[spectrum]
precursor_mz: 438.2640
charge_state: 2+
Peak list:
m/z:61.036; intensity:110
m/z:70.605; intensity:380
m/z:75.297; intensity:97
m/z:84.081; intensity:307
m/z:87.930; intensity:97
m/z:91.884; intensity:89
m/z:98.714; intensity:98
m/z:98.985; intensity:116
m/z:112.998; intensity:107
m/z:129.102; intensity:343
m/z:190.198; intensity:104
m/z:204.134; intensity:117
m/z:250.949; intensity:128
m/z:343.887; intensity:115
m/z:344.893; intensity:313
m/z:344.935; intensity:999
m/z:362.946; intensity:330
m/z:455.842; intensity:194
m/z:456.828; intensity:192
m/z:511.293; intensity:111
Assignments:
204.134 y(2)
511.293 y(5)
129.102 y(1)-H2O
84.081 imm(K-NH3)
Match: KVHHAVGK
Certainty: 0.90
Formula: C39H66N14O9; Calculated mass: 874.5137 Da; Measured neutral mass: 874.513 Da; Order taken from the database: K1-H3, H4-V6, G7-K8

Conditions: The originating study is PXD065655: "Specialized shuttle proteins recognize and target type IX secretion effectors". The sample was sourced from Flavobacterium johnsoniae. Recorded for this sample: strain: CJ1827 (streptomycin-resistant derivative of ATCC 17061); material: cell lysate; medium: Casitone Yeast Extract (CYE); extract: anti-GFP co-immunoprecipitation after DSSO cross-linking. Cleavage enzyme: trypsin. Source instrument: Q Exactive Plus. Where isotope peaks gave a fragment's charge, it was converted to its singly charged m/z.